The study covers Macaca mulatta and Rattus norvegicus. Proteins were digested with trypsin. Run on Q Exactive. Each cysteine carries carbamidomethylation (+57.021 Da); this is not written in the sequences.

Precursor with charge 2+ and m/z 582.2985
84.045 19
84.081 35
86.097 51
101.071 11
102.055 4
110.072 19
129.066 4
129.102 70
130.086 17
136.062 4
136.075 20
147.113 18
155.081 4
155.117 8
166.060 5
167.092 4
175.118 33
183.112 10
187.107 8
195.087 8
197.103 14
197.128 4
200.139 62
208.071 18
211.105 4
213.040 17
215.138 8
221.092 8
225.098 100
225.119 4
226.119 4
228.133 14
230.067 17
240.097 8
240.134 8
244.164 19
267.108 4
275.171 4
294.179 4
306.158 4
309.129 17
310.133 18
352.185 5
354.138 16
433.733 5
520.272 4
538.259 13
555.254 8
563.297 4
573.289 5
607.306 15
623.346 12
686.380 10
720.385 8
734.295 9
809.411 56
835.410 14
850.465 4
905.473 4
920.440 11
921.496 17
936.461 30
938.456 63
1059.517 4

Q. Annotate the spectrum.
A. {"y1": 147.113, "y2": 275.171, "y5": 520.272, "y6": 607.306, "y7": 720.385, "y8": 835.410, "y9": 936.461, "b2": 228.133, "y1-H2O": 129.102, "y1-NH3": 130.086, "y7-NH3^2": 352.185, "b2-NH3": 211.105, "a2": 200.139, "prec-H2O^2": 573.289, "immonium Q-NH3": 84.045, "immonium K-NH3": 84.081, "immonium L/I": 86.097, "immonium Q": 101.071}

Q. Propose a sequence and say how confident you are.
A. NLTDLSSGTQK
Est. probability: 99%
Likely co-fragmented peptide: SHEGETAYIR (2+, m/z 581.78): y1 175.118, b2 225.098, b3 354.138, y5 623.346, y7 809.411, y8 938.456